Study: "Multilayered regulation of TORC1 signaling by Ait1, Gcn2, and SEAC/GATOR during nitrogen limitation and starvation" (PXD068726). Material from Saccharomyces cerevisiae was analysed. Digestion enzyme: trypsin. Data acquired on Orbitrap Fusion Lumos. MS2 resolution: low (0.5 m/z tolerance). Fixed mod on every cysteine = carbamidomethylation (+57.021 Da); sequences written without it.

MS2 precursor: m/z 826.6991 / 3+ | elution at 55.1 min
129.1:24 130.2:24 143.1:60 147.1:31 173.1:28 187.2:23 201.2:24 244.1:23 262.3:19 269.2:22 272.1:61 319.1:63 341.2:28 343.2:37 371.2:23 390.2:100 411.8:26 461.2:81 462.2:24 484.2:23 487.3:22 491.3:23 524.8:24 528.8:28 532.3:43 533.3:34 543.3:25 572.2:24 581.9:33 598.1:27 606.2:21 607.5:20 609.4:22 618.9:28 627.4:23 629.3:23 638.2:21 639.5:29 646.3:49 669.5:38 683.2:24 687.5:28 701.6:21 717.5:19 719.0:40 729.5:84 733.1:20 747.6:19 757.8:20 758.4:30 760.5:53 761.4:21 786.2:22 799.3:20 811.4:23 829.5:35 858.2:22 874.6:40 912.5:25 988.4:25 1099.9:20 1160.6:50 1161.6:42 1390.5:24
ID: AAEAGETGAATSATEGDNNNNAAAGDK
Confidence: 0.99
PTMs: none
Chemical formula: C95H152N32O46
Calculated mass: 2477.0538 Da
Precursor mass error: +8.7 ppm
Source protein: ATP-dependent RNA helicase SUB2 (SUB2, A6ZXP4)
Residues: 26-52
Measured neutral mass: 2477.075 Da
Peaks accounted for: 147.1 y1; 262.3 y2; 319.1 y3; 390.2 y4; 461.2 y5; 532.3 y6; 646.3 y7; 760.5 y8; 874.6 y9; 988.4 y10; 1160.6 y12; 1390.5 y14; 143.1 b2; 272.1 b3; 343.2 b4; 758.4 b9; 829.5 b10; 129.1 y1-H2O; 629.3 y7-NH3; 811.4 b10-H2O; 912.5 b11-H2O; 244.1 a3 or y2-H2O; 687.5 b8 or y14-NH3++; 462.2 y5 isotope; 761.4 y8 isotope; 1161.6 y12 isotope